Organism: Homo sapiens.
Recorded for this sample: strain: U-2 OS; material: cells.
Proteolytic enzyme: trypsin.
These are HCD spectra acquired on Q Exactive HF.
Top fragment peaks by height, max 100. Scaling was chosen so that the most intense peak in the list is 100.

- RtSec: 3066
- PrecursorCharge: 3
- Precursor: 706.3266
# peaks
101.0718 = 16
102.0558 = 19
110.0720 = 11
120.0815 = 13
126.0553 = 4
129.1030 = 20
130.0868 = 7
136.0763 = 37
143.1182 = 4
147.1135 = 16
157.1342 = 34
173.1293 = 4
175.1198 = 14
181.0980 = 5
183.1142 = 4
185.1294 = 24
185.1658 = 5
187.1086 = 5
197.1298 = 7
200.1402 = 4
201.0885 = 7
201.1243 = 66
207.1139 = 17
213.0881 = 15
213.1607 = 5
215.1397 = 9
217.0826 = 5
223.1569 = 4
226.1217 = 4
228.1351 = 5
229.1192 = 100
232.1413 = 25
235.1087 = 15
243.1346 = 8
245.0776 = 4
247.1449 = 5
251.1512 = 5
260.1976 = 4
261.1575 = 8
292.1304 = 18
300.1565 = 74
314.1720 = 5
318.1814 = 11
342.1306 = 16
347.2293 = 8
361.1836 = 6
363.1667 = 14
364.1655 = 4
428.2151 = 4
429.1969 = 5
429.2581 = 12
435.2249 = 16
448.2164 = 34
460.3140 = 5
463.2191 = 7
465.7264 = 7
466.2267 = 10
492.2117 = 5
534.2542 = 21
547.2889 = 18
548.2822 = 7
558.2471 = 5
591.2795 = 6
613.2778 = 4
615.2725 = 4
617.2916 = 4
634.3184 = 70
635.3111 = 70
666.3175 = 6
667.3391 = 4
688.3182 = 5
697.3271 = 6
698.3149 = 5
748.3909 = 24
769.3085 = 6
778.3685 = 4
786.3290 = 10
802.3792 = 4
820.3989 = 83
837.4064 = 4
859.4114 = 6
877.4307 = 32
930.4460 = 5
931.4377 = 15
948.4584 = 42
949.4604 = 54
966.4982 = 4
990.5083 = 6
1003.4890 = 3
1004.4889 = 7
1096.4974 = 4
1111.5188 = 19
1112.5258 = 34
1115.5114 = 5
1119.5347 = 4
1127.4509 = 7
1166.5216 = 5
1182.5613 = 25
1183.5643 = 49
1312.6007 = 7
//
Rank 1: AIEDEGGNPDEIEITSEGNK, probability 99%
Modified residues: none; Share of listed intensity explained: 24%; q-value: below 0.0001; Taxon: Homo sapiens; Neutral mass: 2115.958 Da
Assignments: 102.0558 -> imm E | 129.1030 -> y1-H2O | 130.0868 -> y1-NH3 | 147.1135 -> y1 | 157.1342 -> a2 | 185.1294 -> b2 | 261.1575 -> y2 | 314.1720 -> b3 | 318.1814 -> y3 | 342.1306 -> int. PDE | 429.1969 -> b4 | 534.2542 -> y5 | 558.2471 -> b5 | 615.2725 -> b6 | 617.2916 -> y6-H2O | 635.3111 -> y6 | 666.3175 -> y12++ | 748.3909 -> y7 | 769.3085 -> b8-NH3 | 786.3290 -> b8 | 859.4114 -> y8-H2O | 877.4307 -> y8 | 990.5083 -> y9 | 1119.5347 -> y10 | 1127.4509 -> b11